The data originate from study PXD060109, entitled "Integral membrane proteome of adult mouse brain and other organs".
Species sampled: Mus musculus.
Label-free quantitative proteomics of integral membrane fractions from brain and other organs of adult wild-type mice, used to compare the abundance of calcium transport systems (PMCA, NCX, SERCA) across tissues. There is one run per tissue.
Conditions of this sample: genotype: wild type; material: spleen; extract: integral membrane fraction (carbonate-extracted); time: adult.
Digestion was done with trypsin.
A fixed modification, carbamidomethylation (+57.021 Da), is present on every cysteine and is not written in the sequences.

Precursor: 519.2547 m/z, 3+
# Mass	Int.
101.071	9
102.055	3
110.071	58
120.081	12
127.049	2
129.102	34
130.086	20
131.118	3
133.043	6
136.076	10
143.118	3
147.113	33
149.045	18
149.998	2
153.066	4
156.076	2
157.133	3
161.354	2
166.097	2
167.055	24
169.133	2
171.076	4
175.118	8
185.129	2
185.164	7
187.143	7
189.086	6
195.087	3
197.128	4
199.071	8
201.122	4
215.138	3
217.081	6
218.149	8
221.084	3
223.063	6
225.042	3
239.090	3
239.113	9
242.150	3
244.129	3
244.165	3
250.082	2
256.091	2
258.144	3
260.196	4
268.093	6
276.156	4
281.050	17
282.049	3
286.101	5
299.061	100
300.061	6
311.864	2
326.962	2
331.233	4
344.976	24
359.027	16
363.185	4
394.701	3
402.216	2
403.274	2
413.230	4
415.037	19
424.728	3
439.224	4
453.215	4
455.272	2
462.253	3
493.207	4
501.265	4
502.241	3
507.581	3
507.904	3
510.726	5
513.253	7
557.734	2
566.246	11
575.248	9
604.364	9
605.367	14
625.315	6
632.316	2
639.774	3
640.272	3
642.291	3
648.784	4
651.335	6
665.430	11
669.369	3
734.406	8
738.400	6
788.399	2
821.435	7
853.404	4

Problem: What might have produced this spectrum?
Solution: {"HTLSSQNHDEFLK": "99%"}

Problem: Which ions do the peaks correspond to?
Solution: immonium H = 110.071 | y1-H2O = 129.102 | y1 = 147.113 | y1-NH3 = 130.086 | immonium F = 120.081 | b10-H2O 2+ = 566.246 | b10 2+ = 575.248 | b2 = 239.113 | immonium Q = 101.071 | parent-H2O 3+ = 513.253 | y5 = 651.335 | b9 2+ = 510.726 | b4 = 439.224 | b8 2+ = 453.215 | b11 2+ = 648.784 | y2 = 260.196 | b11-NH3 2+ = 640.272 | b11-H2O 2+ = 639.774 | immonium E = 102.055 | y6 2+ = 394.701 | y6 = 788.399

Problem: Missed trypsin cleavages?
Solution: There are none.

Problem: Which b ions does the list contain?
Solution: b2, b4, b8, b9, b10 and b11.